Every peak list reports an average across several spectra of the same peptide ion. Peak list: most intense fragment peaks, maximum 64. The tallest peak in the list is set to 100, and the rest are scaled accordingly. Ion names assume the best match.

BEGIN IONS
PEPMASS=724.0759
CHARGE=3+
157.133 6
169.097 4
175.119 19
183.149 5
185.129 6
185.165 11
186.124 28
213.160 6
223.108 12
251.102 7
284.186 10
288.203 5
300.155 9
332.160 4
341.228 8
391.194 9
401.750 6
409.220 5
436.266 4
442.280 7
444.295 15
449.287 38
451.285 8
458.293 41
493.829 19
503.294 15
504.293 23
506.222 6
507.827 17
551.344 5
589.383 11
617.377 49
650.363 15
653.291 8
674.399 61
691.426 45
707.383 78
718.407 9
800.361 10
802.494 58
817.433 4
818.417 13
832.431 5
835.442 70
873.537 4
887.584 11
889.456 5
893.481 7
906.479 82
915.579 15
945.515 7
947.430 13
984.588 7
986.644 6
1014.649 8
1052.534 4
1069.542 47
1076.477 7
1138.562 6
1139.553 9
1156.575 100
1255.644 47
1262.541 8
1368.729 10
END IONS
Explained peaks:
m/z 175.119: y1 +R
m/z 288.203: y2 +L
m/z 503.294: y4 +SQ
m/z 650.363: y5 +F
m/z 707.383: y6 +G
m/z 835.442: y7 +Q
m/z 906.479: y8 +A
m/z 1069.542: y9 +Y
m/z 1156.575: y10 +S
m/z 1255.644: y11 +V
m/z 1368.729: y12 +I
m/z 341.228: b3 +RAL
m/z 504.293: b4 +Y
m/z 617.377: b5 +L
m/z 674.399: b6 +G
m/z 802.494: b7 +K
m/z 401.750: b7 2+
m/z 915.579: b8 +I
m/z 458.293: b8 2+
m/z 1014.649: b9 +V
m/z 507.827: b9 2+
m/z 551.344: b10 2+ +S
m/z 817.433: y7-H2O
m/z 818.417: y7-NH3
m/z 409.220: y7-H2O 2+
m/z 889.456: y8-NH3
m/z 1138.562: y10-H2O
m/z 1139.553: y10-NH3
m/z 449.287: b8-H2O 2+
m/z 589.383: a5
m/z 887.584: a8
m/z 986.644: a9
m/z 718.407: parent-NH3 3+
m/z 157.133: internal-AL-CO
m/z 185.129: internal-AL
m/z 185.165: internal-IV-CO
m/z 186.124: internal-GK
m/z 213.160: internal-IV
m/z 223.108: internal-SY-CO
m/z 251.102: internal-SY
Leading candidate: RALYLGKIVSYAQGFSQLR - 99%
Modifications: none; Calculated monoisotopic mass: 2169.2059 Da; Share of listed intensity explained: 81%; Backbone bonds with an ion: 15 of 18; Taxon: Escherichia coli; Order taken from the database: R1-L3, S16-Q17

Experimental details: The sample comes from Escherichia coli. Precursor fragmentation: HCD.